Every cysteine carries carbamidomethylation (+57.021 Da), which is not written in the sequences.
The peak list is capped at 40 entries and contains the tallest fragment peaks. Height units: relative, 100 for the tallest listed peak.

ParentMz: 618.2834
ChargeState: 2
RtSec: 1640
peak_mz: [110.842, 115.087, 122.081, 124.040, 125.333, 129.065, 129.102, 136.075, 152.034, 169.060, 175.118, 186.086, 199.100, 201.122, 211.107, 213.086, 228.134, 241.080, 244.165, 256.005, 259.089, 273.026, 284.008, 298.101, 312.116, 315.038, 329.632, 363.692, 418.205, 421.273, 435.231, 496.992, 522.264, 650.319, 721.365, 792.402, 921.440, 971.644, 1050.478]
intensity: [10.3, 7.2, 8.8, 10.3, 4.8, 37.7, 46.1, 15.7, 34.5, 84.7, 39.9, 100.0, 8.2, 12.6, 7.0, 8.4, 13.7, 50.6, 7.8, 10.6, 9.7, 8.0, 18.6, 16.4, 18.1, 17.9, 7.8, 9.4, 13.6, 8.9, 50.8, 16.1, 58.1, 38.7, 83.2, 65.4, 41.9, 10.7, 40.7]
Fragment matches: 175.118 = y1; 435.231 = y3; 522.264 = y4; 650.319 = y5; 721.365 = y6; 792.402 = y7; 921.440 = y8; 1050.478 = y9; 186.086 = b2; 418.205 = y3-17; 169.060 = b2-17; 298.101 = b3-17; 241.080 = internal EE-18; 259.089 = internal EE; 136.075 = Y immonium
Assignment: GQEEAAQSPYR
Confidence in the match: 99%
Could also be: none in contention
Formula: C51H78N16O20
Theoretical neutral mass: 1234.5578 Da
Explained intensity: 67%
Cleavages seen: 8 of 10
From protein: F-box only protein 6 (FBXO6, Q9NRD1)
Protein positions: 277-287
Species: Homo sapiens
Precursor neutral mass: 1234.552 Da

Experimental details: The sample comes from Homo sapiens. MS/MS fragmentation: HCD.